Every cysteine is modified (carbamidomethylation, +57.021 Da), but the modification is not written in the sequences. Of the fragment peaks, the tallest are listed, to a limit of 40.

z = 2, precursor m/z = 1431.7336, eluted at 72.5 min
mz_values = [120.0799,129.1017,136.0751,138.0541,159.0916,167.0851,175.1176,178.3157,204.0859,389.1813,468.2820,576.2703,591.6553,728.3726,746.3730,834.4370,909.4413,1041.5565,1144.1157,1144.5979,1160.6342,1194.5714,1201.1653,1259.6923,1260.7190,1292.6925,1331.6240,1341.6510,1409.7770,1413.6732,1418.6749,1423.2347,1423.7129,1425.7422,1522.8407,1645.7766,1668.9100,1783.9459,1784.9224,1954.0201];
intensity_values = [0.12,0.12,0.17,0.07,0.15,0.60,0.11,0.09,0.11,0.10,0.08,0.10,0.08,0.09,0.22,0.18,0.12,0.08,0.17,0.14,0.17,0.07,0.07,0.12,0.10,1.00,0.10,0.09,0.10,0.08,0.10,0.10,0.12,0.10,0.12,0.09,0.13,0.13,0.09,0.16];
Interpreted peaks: 834.44 = y8 | 1160.63 = y11 +LGR | 1259.69 = y12 +V | 1668.91 = y15 +FYV | 1783.95 = y16 +D | 1954.02 = y18 +GL | 1144.12 = y21^2+ +GIY | 1292.69 = y24^2+ +PSI | 576.27 = b5 | 746.37 = b7 +GI | 909.44 = b8 +Y | 1194.57 = b11 +GLD | 1341.65 = b12 +F | 129.10 = y1-18 | 728.37 = b7-18 | 1423.23 = prec-17^2+ | 389.18 = int(PGFS) | 468.28 = int(PSIGI) | 120.08 = Imm-F | 136.08 = Imm-Y
Candidate peptides:
#1 YDPSIGIYGLDFYVVLGRPGFSIADK | strong, 90%
Modifications: none; Elemental formula: C136H200N30O38; Monoisotopic mass: 2861.4640 Da; Mass error: -4.0 ppm; Intensity explained: 58%; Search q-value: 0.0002; Protein match: Large ribosomal subunit protein uL5 (RPL11, P62913); Residues: 119-144; Species: Homo sapiens; Measured neutral mass: 2861.453 Da; Residues the ladder does not order: Y1-D2, P3-I5, G6-I7, G9-L10, Y13-V14, L16-R18, P19-K26

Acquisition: The sample originates from Homo sapiens. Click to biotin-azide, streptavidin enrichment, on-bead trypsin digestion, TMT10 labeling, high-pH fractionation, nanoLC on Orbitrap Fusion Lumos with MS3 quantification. The proteins were cleaved with trypsin. MS instrument: Orbitrap Fusion Lumos | fragmentation: HCD.